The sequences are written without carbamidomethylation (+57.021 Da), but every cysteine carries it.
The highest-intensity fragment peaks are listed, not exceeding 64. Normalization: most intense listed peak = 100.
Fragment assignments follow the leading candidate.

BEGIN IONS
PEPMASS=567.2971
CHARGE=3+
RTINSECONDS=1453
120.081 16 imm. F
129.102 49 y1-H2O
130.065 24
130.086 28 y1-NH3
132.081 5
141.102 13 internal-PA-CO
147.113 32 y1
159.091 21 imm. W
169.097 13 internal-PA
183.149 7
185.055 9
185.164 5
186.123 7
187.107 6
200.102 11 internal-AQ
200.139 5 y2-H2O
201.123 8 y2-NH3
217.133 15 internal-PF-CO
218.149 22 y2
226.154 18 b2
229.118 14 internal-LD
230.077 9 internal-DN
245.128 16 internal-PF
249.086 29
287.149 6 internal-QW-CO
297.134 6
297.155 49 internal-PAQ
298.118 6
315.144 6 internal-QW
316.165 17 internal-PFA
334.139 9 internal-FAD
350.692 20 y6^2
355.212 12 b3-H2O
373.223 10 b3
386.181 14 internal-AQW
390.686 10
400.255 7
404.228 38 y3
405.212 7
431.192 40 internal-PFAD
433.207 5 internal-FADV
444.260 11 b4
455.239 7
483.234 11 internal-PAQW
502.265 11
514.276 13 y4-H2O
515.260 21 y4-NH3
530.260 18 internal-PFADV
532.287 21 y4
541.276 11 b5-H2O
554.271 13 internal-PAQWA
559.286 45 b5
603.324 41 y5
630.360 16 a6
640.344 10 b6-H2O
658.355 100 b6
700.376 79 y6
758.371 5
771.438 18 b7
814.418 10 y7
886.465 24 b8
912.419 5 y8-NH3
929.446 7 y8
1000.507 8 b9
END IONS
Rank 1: KPFADVLDNPAQWAK [0.99]
Share of listed intensity explained: 87% | Bonds covered: 13 of 14 | Observed mass: 1698.869 Da | Order not shown by the fragments: K1-P2

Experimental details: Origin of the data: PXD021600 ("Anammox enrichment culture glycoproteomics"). Organisms in this study: Candidatus Kuenenia stuttgartensis and Candidatus Brocadia sapporoensis. Conditions of this sample: material: enrichment culture biomass. Digested with trypsin. Spectra were recorded on Q Exactive using HCD fragmentation.